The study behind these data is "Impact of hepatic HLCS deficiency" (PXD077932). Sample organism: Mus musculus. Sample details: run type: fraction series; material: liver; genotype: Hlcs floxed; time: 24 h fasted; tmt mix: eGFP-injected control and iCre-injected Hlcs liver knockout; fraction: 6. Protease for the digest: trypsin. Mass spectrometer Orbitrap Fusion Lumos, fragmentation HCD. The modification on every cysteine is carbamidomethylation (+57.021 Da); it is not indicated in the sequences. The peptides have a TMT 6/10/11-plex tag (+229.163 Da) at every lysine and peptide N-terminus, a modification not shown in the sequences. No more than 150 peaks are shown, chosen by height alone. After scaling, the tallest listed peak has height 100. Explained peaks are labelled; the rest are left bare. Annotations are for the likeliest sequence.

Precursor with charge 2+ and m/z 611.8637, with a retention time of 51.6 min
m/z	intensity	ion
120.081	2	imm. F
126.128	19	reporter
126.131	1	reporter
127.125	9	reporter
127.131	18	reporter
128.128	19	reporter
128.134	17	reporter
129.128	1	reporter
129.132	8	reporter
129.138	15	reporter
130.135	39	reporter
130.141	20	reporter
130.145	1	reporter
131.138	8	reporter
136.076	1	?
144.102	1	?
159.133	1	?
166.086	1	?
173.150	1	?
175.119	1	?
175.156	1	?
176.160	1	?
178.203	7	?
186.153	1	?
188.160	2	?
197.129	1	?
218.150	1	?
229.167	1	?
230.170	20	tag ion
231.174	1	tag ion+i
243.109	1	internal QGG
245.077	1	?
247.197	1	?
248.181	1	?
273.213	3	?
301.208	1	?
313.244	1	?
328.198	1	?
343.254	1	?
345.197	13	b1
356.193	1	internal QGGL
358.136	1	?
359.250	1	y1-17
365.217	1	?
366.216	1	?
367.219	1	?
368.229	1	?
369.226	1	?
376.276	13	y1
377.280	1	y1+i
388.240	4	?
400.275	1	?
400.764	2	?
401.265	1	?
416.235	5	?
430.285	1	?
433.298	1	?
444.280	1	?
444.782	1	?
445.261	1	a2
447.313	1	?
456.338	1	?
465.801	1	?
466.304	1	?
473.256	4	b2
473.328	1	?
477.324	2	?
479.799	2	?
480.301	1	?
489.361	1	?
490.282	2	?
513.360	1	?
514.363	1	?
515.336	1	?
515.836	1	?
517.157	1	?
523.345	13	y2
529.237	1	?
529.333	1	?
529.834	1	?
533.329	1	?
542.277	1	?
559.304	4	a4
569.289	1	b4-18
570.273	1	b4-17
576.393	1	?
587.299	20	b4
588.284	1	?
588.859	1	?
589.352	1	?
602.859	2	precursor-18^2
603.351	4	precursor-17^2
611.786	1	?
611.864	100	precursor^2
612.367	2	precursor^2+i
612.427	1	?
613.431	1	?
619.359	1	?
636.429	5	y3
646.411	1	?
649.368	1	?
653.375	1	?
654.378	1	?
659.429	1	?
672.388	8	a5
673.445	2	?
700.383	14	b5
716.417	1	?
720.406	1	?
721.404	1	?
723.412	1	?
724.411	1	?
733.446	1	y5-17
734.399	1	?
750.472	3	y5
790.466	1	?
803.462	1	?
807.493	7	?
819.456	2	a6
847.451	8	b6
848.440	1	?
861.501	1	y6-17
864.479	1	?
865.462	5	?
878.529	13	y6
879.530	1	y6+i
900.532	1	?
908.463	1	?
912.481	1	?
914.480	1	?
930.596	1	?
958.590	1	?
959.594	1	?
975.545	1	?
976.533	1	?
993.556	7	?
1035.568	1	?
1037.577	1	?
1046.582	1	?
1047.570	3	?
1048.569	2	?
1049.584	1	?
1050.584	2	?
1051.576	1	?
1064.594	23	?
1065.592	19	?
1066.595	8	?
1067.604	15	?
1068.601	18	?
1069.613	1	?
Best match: DQGGLFK (0.65); else QDGGLFK (0.05); else another sequence or form (0.30)
These differ by one swap of neighbours.
Observed mass: 1221.713 Da